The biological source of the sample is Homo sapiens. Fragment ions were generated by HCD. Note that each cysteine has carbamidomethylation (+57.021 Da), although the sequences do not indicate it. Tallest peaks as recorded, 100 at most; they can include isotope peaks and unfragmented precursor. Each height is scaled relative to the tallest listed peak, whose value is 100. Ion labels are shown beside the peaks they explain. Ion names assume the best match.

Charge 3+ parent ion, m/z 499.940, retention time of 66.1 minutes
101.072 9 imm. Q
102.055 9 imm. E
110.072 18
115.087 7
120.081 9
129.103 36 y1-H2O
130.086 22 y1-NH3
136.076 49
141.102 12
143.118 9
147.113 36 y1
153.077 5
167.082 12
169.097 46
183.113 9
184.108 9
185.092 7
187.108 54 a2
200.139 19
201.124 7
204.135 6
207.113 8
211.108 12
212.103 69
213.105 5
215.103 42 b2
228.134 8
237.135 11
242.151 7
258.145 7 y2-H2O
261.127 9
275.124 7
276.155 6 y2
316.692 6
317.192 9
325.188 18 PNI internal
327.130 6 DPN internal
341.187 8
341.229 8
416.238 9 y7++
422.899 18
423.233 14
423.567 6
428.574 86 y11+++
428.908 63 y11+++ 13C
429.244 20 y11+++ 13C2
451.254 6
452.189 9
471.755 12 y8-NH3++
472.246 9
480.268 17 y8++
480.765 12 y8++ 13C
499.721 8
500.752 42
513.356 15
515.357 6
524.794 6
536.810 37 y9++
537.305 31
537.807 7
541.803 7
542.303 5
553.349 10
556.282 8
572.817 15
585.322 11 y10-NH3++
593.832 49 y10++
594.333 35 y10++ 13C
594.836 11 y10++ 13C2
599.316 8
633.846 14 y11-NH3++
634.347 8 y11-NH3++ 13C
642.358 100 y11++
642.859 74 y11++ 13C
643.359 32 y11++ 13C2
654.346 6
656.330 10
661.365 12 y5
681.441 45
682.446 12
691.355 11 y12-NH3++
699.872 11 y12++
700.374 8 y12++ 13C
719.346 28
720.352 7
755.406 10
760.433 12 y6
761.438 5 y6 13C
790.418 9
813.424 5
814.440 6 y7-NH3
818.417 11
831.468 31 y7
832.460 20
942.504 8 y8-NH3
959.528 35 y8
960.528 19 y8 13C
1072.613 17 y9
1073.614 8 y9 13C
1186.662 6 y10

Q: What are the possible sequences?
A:
  VDPNIQAVRTQEK - 0.99